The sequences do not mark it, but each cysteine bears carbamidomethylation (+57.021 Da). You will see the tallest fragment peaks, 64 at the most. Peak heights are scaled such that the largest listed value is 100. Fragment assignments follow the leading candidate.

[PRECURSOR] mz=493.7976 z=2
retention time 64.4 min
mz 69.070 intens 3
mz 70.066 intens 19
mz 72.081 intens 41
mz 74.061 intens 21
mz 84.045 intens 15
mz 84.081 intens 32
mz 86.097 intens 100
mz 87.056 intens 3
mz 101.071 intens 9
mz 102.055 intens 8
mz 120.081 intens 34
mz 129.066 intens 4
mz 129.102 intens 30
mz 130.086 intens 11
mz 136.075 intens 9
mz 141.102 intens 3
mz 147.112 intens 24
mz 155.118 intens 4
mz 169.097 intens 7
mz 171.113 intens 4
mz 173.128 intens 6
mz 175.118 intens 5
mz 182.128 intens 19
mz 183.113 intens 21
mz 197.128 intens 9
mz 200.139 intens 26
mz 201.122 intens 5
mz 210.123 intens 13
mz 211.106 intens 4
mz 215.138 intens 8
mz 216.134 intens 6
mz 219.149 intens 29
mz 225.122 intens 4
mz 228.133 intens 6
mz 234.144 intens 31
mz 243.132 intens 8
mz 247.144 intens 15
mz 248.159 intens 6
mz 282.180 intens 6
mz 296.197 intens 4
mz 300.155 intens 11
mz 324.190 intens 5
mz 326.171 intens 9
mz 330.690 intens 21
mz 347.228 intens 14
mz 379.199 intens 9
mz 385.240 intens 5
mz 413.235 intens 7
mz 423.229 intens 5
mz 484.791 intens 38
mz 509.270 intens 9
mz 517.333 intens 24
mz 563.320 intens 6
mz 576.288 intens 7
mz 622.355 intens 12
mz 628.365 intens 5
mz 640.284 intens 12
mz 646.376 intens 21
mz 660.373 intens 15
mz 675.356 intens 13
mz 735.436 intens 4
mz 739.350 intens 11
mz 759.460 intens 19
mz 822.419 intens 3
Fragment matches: [(147.112, "y1 +K"), (234.144, "y2 +S"), (347.228, "y3 +I"), (517.333, "y5 +GI"), (646.376, "y6 +E"), (759.460, "y7 +I"), (228.133, "b2 +QV"), (129.102, "y1-H2O"), (130.086, "y1-NH3"), (216.134, "y2-H2O"), (628.365, "y6-H2O"), (210.123, "b2-H2O"), (211.106, "b2-NH3"), (324.190, "b3-NH3"), (509.270, "b5-H2O"), (622.355, "b6-H2O"), (735.436, "b7-H2O"), (101.071, "a1"), (200.139, "a2"), (484.791, "precursor-H2O++"), (171.113, "internal GI"), (173.128, "internal IS-CO"), (183.113, "internal IS-H2O"), (201.122, "internal IS"), (215.138, "internal IE-CO"), (225.122, "internal IE-H2O"), (243.132, "internal IE"), (300.155, "internal IEG"), (413.235, "internal IEGI"), (72.081, "Imm-V"), (84.045, "Imm-E-H2O"), (84.081, "Imm-K-NH3"), (86.097, "Imm-L/I"), (102.055, "Imm-E")]
Best candidate: QVIEGIISK (prob. 0.99)
Elemental formula: C44H79N11O14
Precursor mass error: -0.2 ppm
Intensity explained: 64%
From protein: Polyisoprenyl-teichoic acid--peptidoglycan teichoic acid transferase TagU (tagU, A0ABM5M1T4)
Protein positions: 216-224
Precursor neutral mass: 985.581 Da
Order not fixed by the main ion series: Q1-V2, G5-I6

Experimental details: Species: Bacillus atrophaeus ATCC 9372. The sample: strain: ATCC 9372; material: spores; extract: SDS-PAGE single band, trypsin digest. Cleaved with trypsin. These spectra were measured on Q Exactive HF.